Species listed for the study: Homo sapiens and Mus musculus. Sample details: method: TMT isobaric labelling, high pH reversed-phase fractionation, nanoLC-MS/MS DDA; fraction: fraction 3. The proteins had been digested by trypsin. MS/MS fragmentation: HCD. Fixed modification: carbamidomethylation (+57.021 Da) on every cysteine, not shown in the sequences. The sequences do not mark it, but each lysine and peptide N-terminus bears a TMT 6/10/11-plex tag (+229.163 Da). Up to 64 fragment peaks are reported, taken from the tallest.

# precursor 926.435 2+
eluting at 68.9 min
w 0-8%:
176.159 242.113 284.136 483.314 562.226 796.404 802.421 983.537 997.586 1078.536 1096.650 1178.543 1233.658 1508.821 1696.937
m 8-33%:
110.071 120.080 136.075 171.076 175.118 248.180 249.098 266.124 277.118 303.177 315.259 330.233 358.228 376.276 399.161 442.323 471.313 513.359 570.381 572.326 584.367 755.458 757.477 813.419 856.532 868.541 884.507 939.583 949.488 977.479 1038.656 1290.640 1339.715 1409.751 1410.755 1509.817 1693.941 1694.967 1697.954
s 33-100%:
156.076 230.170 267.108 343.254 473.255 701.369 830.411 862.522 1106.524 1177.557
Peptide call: QDVEEFEALYDQH
ID confidence: confident, 99%
Mods: only the fixed ones
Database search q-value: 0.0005
Measured neutral mass: 1850.855 Da
Fragment annotation: 110.071 is Imm-H, 120.080 is Imm-F, 136.075 is Imm-Y, 156.076 is y1, 230.170 is tag ion, 266.124 is y2-H2O, 267.108 is y2-NH3, 277.118 is int EF, 284.136 is y2, 330.233 is a1, 358.228 is b1, 399.161 is y3, 473.255 is b2, 562.226 is y4, 572.326 is b3, 701.369 is b4, 830.411 is b5, 949.488 is a6, 977.479 is b6, 1106.524 is b7, 1177.557 is b8, 1290.640 is b9